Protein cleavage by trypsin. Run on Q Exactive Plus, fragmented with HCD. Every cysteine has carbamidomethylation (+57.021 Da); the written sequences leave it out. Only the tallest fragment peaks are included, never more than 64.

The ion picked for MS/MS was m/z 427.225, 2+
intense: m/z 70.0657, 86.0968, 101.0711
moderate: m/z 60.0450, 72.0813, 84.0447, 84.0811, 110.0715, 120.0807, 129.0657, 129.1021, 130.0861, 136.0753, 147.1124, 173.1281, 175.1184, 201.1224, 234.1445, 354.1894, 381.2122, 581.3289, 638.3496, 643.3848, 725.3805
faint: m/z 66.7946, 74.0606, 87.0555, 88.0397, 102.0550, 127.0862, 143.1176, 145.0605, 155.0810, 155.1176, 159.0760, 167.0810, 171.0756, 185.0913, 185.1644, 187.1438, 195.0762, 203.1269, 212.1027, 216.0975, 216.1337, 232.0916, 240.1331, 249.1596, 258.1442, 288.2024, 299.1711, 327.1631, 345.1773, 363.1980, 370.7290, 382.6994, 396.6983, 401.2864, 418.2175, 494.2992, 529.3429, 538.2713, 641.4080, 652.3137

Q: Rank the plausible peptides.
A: GASGSIFSK
P(correct): 99%

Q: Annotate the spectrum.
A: 60.0450 [imm(S)] | 84.0811 [imm(K-NH3)] | 86.0968 [imm(L/I)] | 101.0711 [a2] | 120.0807 [imm(F)] | 129.0657 [b2] | 129.1021 [y1-H2O] | 130.0861 [y1-NH3] | 145.0605 [int(SG)] | 147.1124 [y1] | 159.0760 [int(AS)] | 173.1281 [int(SI-CO)] | 201.1224 [int(SI)] | 216.0975 [b3] | 216.1337 [y2-H2O] | 232.0916 [int(SGS)] | 234.1445 [y2] | 240.1331 [int(GSI-H2O)] | 258.1442 [int(GSI)] | 345.1773 [int(SGSI)] | 354.1894 [y7-H2O²⁺] | 363.1980 [y7²⁺] | 381.2122 [y3] | 418.2175 [parent-H2O²⁺] | 494.2992 [y4] | 581.3289 [y5] | 638.3496 [y6] | 725.3805 [y7]